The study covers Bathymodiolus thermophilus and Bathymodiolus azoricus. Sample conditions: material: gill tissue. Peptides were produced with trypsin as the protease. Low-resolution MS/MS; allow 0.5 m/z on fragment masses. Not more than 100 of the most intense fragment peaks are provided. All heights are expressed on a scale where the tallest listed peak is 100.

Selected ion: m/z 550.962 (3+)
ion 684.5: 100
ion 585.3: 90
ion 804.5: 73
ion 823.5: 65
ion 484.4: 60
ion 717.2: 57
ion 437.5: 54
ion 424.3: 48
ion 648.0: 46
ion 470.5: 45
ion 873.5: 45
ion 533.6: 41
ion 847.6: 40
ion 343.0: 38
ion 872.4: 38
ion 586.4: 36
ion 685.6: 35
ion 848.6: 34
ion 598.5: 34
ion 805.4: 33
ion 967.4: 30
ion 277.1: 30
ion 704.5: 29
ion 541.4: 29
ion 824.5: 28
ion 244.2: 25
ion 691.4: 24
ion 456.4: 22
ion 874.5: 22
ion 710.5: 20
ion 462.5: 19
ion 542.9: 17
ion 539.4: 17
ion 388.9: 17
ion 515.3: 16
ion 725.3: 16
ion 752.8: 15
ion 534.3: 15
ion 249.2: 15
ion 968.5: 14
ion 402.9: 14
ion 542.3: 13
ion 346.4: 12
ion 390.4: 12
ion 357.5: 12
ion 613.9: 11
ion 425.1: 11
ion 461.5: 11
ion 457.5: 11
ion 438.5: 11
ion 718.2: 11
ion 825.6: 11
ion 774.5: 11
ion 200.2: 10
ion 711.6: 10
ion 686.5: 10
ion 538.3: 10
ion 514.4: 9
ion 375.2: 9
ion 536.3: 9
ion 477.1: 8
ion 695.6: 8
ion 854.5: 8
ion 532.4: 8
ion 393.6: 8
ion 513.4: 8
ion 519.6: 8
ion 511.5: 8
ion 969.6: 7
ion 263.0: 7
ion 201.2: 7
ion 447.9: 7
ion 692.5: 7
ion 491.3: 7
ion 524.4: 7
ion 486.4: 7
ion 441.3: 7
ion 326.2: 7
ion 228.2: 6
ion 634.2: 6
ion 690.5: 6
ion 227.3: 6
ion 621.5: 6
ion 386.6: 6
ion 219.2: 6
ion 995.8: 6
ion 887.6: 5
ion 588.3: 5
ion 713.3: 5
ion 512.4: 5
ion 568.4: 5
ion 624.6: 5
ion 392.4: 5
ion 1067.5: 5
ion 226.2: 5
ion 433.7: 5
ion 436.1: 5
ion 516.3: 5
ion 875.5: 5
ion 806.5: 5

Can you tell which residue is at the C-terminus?
K = lysine.

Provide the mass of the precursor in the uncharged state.
From (m/z − 1.00728) × 3 we get 1649.864 Da.

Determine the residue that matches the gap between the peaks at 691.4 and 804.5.
For a gap of 113.1, the match is leucine or isoleucine (L/I), with residue mass 113.1.

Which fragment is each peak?
b2+: 219.2
y2-NH3+: 227.3
y2+: 244.2
y6++: 343.0
b7++: 346.4
y3+: 357.5
b8++: 402.9
y7++: 424.3
y4+: 456.4
b9++: 484.4
a5+: 491.3
y9++: 538.3
y5-NH3+: 568.4
y5+: 585.3
y5+ M+1: 586.4
b11++: 598.5
b12++: 648.0
y6+: 684.5
y6+ M+1: 685.6
b7+: 691.4
b7+ M+1: 692.5
b13-H2O++: 695.6
b13++: 704.5
y13++: 717.2
y14++ or b14++: 752.8
b8+: 804.5
b8+ M+1: 805.4
y7+: 847.6
b9+: 967.4
b9+ M+1: 968.5

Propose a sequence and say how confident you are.
FADKGGDIYVEVLPK, almost certain, 99%